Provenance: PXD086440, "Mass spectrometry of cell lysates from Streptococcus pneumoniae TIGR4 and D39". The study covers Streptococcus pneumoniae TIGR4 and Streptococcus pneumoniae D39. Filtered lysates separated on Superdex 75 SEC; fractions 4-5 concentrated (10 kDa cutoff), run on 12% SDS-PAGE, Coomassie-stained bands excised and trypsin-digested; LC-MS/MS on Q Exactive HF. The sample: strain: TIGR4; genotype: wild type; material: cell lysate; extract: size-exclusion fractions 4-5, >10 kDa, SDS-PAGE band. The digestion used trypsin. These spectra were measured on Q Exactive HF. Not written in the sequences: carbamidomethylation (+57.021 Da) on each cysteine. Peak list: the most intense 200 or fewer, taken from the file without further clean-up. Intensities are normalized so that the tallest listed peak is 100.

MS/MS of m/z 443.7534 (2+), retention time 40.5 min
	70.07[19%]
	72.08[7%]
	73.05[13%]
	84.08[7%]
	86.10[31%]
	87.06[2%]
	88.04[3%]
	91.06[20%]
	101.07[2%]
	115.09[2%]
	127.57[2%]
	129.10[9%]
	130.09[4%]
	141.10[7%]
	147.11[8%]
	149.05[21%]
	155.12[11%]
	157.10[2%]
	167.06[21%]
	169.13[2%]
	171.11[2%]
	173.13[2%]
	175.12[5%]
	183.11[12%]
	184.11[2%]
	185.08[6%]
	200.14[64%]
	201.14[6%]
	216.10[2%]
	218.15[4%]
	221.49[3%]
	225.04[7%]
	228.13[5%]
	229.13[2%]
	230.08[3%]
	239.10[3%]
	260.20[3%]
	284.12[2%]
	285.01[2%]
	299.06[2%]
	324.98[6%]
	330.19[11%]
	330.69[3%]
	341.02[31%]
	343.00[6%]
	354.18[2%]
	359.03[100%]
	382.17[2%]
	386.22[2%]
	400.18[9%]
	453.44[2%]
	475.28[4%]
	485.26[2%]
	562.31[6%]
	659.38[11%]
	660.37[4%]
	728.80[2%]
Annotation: 147.11 -> y1; 260.20 -> y2; 475.28 -> y4; 562.31 -> y5; 659.38 -> y6; 330.19 -> y6²⁺; 228.13 -> b2; 129.10 -> y1-H2O; 130.09 -> y1-NH3; 87.06 -> a1; 200.14 -> a2; 400.18 -> internal-PSSQ; 70.07 -> P immonium; 84.08 -> K-NH3 immonium; 86.10 -> L/I immonium; 101.07 -> Q immonium; 201.14 -> a2 M+1; 330.69 -> y6²⁺ M+1
Leading candidate: NIPSSQLK
Conf.: 0.98
Modified residues: none; Calculated monoisotopic mass: 885.4920 Da; Error: +0.3 ppm; Intensity explained: 38%; Protein match: Rhodanese-like domain (SPD_0590, A0A0H2ZLF6); Precursor neutral mass: 885.492 Da